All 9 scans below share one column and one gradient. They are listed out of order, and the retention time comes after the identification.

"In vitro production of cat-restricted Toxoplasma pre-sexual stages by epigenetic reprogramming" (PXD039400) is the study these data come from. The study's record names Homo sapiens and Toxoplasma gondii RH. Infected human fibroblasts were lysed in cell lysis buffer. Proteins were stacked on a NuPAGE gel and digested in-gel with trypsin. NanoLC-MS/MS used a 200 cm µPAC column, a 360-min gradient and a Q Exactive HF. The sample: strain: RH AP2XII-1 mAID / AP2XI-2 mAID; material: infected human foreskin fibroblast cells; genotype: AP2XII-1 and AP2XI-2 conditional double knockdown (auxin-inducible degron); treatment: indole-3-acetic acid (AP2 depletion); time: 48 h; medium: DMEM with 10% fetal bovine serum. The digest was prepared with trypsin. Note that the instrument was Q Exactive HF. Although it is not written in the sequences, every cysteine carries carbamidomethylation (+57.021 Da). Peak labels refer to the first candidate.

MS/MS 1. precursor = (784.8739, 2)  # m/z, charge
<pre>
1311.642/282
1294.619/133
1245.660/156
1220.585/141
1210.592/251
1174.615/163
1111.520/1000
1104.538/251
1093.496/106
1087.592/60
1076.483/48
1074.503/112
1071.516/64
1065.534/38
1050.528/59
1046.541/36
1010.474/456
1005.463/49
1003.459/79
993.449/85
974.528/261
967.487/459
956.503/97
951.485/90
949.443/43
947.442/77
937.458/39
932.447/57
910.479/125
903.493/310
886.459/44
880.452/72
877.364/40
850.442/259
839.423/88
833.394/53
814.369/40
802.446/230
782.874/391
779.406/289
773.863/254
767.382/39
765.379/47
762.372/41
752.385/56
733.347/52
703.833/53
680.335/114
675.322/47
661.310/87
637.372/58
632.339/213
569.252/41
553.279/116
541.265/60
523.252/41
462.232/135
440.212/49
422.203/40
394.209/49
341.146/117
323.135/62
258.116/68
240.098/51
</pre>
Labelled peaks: 462.23 -> y4, 632.34 -> y6, 779.41 -> y7, 850.44 -> y8, 1010.47 -> y9, 1111.52 -> y10, 1210.59 -> y11, 1311.64 -> y12, 762.37 -> y7-NH3, 993.45 -> y9-NH3, 1294.62 -> y12-NH3, 240.10 -> b2-H2O, 341.15 -> b3-H2O, 440.21 -> b4-H2O, 541.27 -> b5-H2O
Top candidate: EQTVTCAFGINSNK
Est. probability: 99%
RT: 67.3 min

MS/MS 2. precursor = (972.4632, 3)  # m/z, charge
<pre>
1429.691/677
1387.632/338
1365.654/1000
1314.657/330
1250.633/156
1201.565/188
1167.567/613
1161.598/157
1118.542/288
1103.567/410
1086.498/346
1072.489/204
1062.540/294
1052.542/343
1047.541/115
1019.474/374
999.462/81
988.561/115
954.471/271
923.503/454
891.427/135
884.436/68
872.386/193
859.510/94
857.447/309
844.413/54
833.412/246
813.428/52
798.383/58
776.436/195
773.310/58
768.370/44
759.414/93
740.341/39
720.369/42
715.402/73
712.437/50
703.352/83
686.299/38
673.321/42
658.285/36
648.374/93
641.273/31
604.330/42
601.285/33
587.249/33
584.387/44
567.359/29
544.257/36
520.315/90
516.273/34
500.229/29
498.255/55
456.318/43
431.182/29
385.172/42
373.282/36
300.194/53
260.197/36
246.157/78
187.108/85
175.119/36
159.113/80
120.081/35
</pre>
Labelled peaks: 260.20 -> y2, 373.28 -> y3, 520.32 -> y4, 648.37 -> y5, 776.44 -> y6, 923.50 -> y7, 1052.54 -> y8, 1167.57 -> y9, 1314.66 -> y10, 1429.69 -> y11, 187.11 -> b2, 300.19 -> b3, 516.27 -> b5, 1201.57 -> b11, 601.29 -> b11^2+, 1387.63 -> b13, 456.32 -> y4-CH4SO, 712.44 -> y6-CH4SO, 759.41 -> y6-NH3, 859.51 -> y7-CH4SO, 498.26 -> b5-H2O, 159.11 -> a2, 120.08 -> imm. F
Top candidate: SVLSEVDKNNDGEVDFDEFQQM[+15.9949]LLK
Est. probability: 99%
RT: 230.7 min

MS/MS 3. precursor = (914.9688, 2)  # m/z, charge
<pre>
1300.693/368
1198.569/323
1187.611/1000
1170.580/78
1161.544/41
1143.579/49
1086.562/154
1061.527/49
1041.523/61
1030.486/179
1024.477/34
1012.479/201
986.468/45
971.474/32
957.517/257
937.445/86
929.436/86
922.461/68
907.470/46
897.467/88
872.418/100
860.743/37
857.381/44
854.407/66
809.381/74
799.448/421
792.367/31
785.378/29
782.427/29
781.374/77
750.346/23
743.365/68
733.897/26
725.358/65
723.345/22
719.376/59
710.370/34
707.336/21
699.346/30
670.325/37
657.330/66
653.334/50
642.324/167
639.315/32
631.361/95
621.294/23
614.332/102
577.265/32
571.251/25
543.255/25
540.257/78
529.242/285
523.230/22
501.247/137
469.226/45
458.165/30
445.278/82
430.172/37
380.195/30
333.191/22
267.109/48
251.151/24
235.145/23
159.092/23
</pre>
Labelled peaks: 445.28 -> y4, 631.36 -> y5, 799.45 -> y7, 957.52 -> y9, 1086.56 -> y10, 1187.61 -> y11, 1300.69 -> y12, 719.38 -> y13^2+, 529.24 -> b4, 642.32 -> b5, 743.37 -> b6, 872.42 -> b7, 929.44 -> b8, 1030.49 -> b9, 1198.57 -> b11, 785.38 -> b14^2+, 614.33 -> y5-NH3, 782.43 -> y7-NH3, 1170.58 -> y11-NH3, 710.37 -> y13-H2O^2+, 725.36 -> b6-H2O, 854.41 -> b7-H2O, 1012.48 -> b9-H2O, 235.15 -> a2, 501.25 -> a4, 251.15 -> int. HI, 267.11 -> int. EH, 380.20 -> int. EHI, 430.17 -> int. YEH, 540.26 -> int. PAWNA, 543.26 -> int. YEHI, 159.09 -> imm. W
Top candidate: VYEHITEGTPAWNALK
Est. probability: 99%
RT: 102.3 min

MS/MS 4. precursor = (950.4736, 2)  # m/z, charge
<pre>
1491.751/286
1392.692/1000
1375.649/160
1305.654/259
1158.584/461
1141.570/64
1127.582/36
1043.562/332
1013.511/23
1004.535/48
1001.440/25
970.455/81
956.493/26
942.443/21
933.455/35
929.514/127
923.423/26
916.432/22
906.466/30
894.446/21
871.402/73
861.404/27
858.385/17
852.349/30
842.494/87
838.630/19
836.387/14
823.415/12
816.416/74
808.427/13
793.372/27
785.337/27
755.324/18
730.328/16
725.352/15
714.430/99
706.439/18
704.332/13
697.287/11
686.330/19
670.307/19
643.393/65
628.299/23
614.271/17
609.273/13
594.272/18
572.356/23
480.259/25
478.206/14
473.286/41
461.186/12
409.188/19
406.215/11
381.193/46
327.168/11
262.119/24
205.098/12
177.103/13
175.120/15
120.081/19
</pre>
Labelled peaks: 175.12 -> y1, 473.29 -> y4, 572.36 -> y5, 643.39 -> y6, 714.43 -> y7, 842.49 -> y8, 929.51 -> y9, 1043.56 -> y10, 1158.58 -> y11, 1305.65 -> y12, 1392.69 -> y13, 1491.75 -> y14, 205.10 -> b2, 262.12 -> b3, 409.19 -> b4, 1141.57 -> y11-NH3, 1375.65 -> y13-NH3, 177.10 -> a2, 381.19 -> a4, 120.08 -> imm. F
Top candidate: GFGFVSFDNSQAAVNAIR
Est. probability: 99%
RT: 198.2 min

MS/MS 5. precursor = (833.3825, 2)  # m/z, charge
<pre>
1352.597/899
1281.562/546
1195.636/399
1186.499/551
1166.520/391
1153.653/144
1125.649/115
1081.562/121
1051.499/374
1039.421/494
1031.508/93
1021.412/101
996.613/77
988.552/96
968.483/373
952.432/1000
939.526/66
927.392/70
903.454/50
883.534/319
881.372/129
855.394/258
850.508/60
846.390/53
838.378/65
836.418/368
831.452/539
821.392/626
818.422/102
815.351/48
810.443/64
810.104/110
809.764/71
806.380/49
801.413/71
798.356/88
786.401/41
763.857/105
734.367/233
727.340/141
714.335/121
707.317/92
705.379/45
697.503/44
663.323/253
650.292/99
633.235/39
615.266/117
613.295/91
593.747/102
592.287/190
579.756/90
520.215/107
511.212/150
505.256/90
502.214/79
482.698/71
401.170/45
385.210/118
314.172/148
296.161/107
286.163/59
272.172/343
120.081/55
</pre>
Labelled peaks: 505.26 -> y4, 592.29 -> y5, 663.32 -> y6, 734.37 -> y7, 821.39 -> y8, 952.43 -> y9, 1051.50 -> y10, 1166.52 -> y11, 1281.56 -> y12, 1352.60 -> y13, 314.17 -> b3, 385.21 -> b4, 615.27 -> b6, 714.34 -> b7, 296.16 -> b3-H2O, 401.17 -> int. VADD
Top candidate: [+42.0106]-ATVADDVMSAASWGSR
Est. probability: 99%
RT: 224.9 min

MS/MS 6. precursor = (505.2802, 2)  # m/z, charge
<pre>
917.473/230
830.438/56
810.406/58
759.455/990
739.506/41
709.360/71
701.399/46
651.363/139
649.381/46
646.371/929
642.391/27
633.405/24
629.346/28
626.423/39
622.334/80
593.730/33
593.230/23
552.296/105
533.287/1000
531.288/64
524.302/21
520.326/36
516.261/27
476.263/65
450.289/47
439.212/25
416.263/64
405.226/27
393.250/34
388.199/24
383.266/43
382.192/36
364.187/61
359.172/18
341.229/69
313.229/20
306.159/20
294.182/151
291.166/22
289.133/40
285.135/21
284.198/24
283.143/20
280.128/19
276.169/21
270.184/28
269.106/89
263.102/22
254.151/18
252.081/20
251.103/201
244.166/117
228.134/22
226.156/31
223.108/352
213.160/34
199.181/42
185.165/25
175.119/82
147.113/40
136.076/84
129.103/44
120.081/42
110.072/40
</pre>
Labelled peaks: 175.12 -> y1, 306.16 -> y2, 405.23 -> y3, 476.26 -> y4, 533.29 -> y5, 646.37 -> y6, 759.46 -> y7, 251.10 -> b2, 364.19 -> b3, 289.13 -> y2-NH3, 388.20 -> y3-NH3, 516.26 -> y5-NH3, 629.35 -> y6-NH3, 223.11 -> a2, 228.13 -> int. GAV, 284.20 -> int. LIG, 136.08 -> imm. Y
Top candidate: SYLIGAVMR
Est. probability: 99%
Likely interfering peptide: MHLGLVIPK (2+, m/z 504.31): 147.11 -> y1, 244.17 -> y2, 269.11 -> b2, 382.19 -> b3, 439.21 -> b4, 552.30 -> b5, 626.42 -> y6, 651.36 -> b6, 739.51 -> y7
RT: 111.2 min

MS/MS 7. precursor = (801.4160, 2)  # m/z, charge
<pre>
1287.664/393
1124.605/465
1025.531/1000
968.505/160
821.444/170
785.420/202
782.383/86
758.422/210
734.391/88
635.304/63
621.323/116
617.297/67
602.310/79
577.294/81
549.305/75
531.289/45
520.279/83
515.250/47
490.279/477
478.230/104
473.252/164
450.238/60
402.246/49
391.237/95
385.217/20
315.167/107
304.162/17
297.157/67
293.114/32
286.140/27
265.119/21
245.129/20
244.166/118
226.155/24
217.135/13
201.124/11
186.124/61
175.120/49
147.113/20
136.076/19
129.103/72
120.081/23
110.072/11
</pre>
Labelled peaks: 147.11 -> y1, 244.17 -> y2, 391.24 -> y3, 520.28 -> y4, 621.32 -> y5, 821.44 -> y7, 968.51 -> y8, 1025.53 -> y9, 1124.61 -> y10, 1287.66 -> y11, 186.12 -> b2, 315.17 -> b3, 478.23 -> b4, 577.29 -> b5, 129.10 -> y1-H2O, 226.16 -> y2-H2O, 297.16 -> b3-H2O, 617.30 -> b6-NH3, 450.24 -> a4, 549.31 -> a5, 201.12 -> int. SL, 217.14 -> int. FP-CO, 245.13 -> int. FP, 265.12 -> int. EY-CO, 293.11 -> int. EY, 120.08 -> imm. F, 136.08 -> imm. Y
Top candidate: GKEYVGFSLTEFPK
Est. probability: 99%
RT: 157.1 min

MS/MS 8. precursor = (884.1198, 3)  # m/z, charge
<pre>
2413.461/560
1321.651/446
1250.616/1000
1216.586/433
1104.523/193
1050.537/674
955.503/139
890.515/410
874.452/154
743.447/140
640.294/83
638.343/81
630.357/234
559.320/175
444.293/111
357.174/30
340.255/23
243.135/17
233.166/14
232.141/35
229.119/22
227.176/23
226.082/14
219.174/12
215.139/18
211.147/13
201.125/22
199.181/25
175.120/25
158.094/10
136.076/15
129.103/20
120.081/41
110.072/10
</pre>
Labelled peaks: 175.12 -> y1, 232.14 -> y2, 444.29 -> y4, 559.32 -> y5, 630.36 -> y6, 743.45 -> y7, 890.52 -> y8, 1050.54 -> y9, 1250.62 -> y11, 1321.65 -> y12, 227.18 -> b2, 874.45 -> b9, 1216.59 -> b12, 158.09 -> y1-NH3, 955.50 -> b10-H2O, 199.18 -> a2, 201.13 -> int. LS, 229.12 -> int. DI, 120.08 -> imm. F
Top candidate: ILSSASSDIVENLAAECFLADVLGR
Est. probability: 99%
RT: 364.7 min

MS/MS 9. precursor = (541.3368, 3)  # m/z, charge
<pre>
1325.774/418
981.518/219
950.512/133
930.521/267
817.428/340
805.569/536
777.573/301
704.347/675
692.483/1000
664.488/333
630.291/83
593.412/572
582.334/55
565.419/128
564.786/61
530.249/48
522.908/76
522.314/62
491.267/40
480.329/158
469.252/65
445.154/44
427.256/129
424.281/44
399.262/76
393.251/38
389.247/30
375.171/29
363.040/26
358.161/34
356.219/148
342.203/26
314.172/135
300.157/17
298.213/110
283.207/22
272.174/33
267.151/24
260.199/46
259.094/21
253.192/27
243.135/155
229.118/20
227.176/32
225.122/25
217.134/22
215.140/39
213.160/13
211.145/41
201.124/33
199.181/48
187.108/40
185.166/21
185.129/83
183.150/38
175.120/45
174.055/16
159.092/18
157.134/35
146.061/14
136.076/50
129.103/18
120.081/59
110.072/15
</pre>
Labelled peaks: 260.20 -> y2, 389.25 -> y3, 704.35 -> y6, 817.43 -> y7, 930.52 -> y8, 480.33 -> b4, 593.41 -> b5, 692.48 -> b6, 805.57 -> b7, 129.10 -> y1-H2O, 630.29 -> y5-NH3, 175.12 -> b3-H2O^2+, 565.42 -> a5, 664.49 -> a6, 777.57 -> a7, 183.15 -> int. IP-CO, 185.17 -> int. LV-CO, 199.18 -> int. LL-CO, 211.15 -> int. IP, 213.16 -> int. LV, 215.14 -> int. EL-CO, 225.12 -> int. EL-H2O, 227.18 -> int. LL, 243.14 -> int. EL, 259.09 -> int. EE, 300.16 -> int. LGE, 445.15 -> int. GEEE
Top candidate: RIPLLVILGEEELK
Est. probability: 99%
RT: 279.7 min